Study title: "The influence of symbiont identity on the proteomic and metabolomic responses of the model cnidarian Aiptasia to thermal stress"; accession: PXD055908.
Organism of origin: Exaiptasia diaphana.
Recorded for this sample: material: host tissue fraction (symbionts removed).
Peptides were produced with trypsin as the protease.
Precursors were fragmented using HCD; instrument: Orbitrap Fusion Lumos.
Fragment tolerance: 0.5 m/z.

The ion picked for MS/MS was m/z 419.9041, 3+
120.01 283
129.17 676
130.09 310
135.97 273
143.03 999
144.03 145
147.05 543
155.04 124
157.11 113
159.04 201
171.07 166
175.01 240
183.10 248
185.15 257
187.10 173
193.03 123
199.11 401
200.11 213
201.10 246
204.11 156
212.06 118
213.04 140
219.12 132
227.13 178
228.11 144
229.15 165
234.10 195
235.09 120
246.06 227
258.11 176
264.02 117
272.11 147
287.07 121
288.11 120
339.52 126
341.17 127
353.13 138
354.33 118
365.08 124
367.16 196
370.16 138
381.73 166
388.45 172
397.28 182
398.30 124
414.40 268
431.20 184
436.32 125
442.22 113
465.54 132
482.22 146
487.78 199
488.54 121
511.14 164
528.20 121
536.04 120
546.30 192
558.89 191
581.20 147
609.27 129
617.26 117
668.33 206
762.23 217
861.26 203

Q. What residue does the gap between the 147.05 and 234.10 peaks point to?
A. Subtraction gives 87.05, which matches the residue mass of serine (S) (87.03).

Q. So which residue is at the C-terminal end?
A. Lysine, written K.

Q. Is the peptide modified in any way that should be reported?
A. Yes, the following: carbamidomethylation on H7.

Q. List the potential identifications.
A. AVILVGH[+57.0215]GGYSK
ID confidence: 85%
Close rivals: none

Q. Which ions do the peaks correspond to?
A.
y1-H2O: 129.17
immonium Y: 135.97
a2: 143.03
y1: 147.05
b2: 171.07
y3^2+ or b4^2+: 199.11
y2: 234.10
y6^2+: 353.13
y7^2+: 381.73
b4 or y3: 397.28
y8^2+ or b9^2+: 431.20
y9^2+: 487.78
y5: 511.14
y7: 762.23
y8 or b9: 861.26